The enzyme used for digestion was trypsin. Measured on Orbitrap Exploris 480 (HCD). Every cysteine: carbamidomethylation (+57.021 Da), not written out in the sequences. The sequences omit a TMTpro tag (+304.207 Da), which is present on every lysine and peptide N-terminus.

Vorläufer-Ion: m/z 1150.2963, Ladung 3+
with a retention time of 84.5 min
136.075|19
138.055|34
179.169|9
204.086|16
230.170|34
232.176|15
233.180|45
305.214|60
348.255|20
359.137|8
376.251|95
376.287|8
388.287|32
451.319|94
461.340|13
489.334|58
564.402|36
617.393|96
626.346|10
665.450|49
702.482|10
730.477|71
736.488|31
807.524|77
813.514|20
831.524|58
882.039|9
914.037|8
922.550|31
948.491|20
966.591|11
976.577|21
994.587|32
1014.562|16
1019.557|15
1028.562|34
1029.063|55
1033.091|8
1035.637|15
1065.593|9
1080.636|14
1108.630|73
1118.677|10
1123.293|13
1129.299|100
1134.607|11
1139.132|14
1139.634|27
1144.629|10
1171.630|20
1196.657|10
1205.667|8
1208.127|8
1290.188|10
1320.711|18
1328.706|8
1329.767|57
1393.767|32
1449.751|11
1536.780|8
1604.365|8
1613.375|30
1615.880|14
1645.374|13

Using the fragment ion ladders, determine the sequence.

From precursor m/z 1150.2963 and charge 3+, the neutral mass comes to 3447.867 Da.

Reading from the C-terminal end, the y series starts at water plus a proton (19.018):
y1 451.319: +432.301 = K(+304.21)
y2 564.402: +113.083 = L/I
y3 665.450: +101.048 = T
y4 736.488: +71.038 = A
y5 807.524: +71.036 = A
y6 922.550: +115.026 = D
y7 1035.637: +113.087 = L/I
y ion 1393.767: +358.130 = a gap, left open
Gap from the last y ion to MH+: 2055.11 = a gap, left open

b series | from N-terminus | start H+ (1.007):
b1 376.251: +375.244 = A with the terminal +304.21
b2 489.334: +113.083 = L/I
b3 617.393: +128.059 = Q
b4 730.477: +113.084 = L/I
b5 831.524: +101.047 = T
b6 994.587: +163.063 = Y
b7 1108.630: +114.043 = N
b9 1320.711: +212.081 = a gap, perhaps D + P
b10 1449.751: +129.040 = E
b11 1536.780: +87.029 = S

From b 1536.780, y 1393.767 and the neutral mass: 519.33 = a gap, perhaps K(+304.21) + S

These steps get as far as ALQLTYN{212.081}ES{519.33}{358.130}LDAATLK, leaving the gaps open. I and L are not distinguished.

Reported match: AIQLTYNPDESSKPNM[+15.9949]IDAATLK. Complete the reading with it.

PD weighs 212.080, for the gap of 212.081.
SK[+304.2071] weighs 519.334, for the gap of 519.33.
PNM[+15.9949] weighs 358.131, for the gap of 358.130.
Peptide mass: 3447.874 Da (calculated).

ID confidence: 99%
Assigned peaks: 136.075 is imm(Y), 305.214 is intact tag, 348.255 is a1, 359.137 is internal-PNM[+15.9949], 376.251 is b1, 451.319 is y1, 461.340 is a2, 489.334 is b2, 564.402 is y2, 617.393 is b3, 665.450 is y3, 702.482 is a4, 730.477 is b4, 736.488 is y4, 807.524 is y5, 813.514 is b5-H2O, 831.524 is b5, 922.550 is y6, 948.491 is internal-PDESSK, 966.591 is a6, 976.577 is b6-H2O, 994.587 is b6, 1019.557 is b13-H2O++, 1028.562 is b13++, 1029.063 is b13++ M+1, 1035.637 is y7, 1080.636 is a7, 1108.630 is b7, 1118.677 is y8-CH4SO, 1144.629 is p-NH3+++, 1320.711 is b9, 1329.767 is y10-CH4SO, 1393.767 is y10, 1449.751 is b10, 1536.780 is b11